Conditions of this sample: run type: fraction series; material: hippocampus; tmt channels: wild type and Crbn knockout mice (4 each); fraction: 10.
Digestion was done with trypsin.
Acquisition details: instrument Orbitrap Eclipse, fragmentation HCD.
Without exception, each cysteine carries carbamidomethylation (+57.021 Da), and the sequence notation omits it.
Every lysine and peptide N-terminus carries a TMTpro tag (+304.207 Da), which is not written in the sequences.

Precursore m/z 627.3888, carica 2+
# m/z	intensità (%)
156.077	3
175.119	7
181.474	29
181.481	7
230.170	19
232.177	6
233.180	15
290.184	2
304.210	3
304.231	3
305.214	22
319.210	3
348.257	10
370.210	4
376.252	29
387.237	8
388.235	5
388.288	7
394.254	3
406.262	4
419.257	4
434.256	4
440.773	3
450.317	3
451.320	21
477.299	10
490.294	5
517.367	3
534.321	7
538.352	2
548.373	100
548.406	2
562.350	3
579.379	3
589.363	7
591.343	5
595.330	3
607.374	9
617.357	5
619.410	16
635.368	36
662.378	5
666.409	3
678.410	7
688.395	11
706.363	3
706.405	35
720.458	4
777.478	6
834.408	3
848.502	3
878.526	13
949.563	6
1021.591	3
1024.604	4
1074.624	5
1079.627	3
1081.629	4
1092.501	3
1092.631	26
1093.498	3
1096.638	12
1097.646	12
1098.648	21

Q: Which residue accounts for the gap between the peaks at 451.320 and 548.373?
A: The match is proline (P): gap 97.053, residue mass 97.053.

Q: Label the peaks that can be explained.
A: y(1) +K 451.320 | y(2) +P 548.373 | y(3) +A 619.410 | y(4) +T 720.458 | y(5) +G 777.478 | y(6) +T 878.526 | b(1) +A 376.252 | b(2) +T 477.299 | b(3) +G 534.321 | b(4) +T 635.368 | b(5) +A 706.405 | b(4)-H2O 617.357 | b(5)-H2O 688.395 | a(1) 348.257 | a(4) 607.374 | a(5) 678.410 | whole tag 305.214

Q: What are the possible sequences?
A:
1) ATGTAPK	0.99